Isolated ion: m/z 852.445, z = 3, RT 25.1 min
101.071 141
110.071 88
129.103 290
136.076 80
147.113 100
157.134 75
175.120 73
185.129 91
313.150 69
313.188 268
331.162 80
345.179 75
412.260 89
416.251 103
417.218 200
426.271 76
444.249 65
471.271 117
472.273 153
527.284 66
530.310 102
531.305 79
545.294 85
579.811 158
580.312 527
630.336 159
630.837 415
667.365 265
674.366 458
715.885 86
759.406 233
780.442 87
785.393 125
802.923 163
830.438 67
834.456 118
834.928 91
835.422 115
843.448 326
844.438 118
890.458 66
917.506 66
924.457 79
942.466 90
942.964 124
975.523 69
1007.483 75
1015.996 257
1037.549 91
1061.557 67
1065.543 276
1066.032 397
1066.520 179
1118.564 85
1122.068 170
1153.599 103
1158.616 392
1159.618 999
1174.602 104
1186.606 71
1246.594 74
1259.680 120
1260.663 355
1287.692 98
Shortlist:
1. IAQIVFSEVKDGN(+0.98)GTYSGIYHKK (very likely, 85%)
PTMs: deamidation on N13 | Formula: C116H179N29O36 | Share of listed intensity explained: 24% | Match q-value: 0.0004 | Source protein: dUTP diphosphatase (dut, Q6LYB6) | Position in protein: 134-156 | Taxon: Methanococcus maripaludis | Neutral mass: 2554.313 Da | Stretches of unproven order: I1-A2, S7-G12, G14-Y20, H21-K22
Identified fragments:
129.103,y1-H2O
1065.543,y19²⁺
313.188,b3
1015.996,y18²⁺
1122.068,y20²⁺
101.071,immonium Q
942.964,y17²⁺+i
1153.599,y10
147.113,y1
1287.692,b12
185.129,b2
942.466,y17²⁺
412.260,y3
110.071,immonium H
136.076,immonium Y
426.271,b4
1007.483,y18-NH3²⁺
157.134,a2

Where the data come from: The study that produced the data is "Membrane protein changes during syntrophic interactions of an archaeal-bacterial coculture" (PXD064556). Species listed for the study: Nitratidesulfovibrio vulgaris str. Hildenborough and Methanococcus maripaludis S2. The proteins were cleaved with trypsin. MS/MS on Orbitrap Exploris 480, fragmentation by HCD.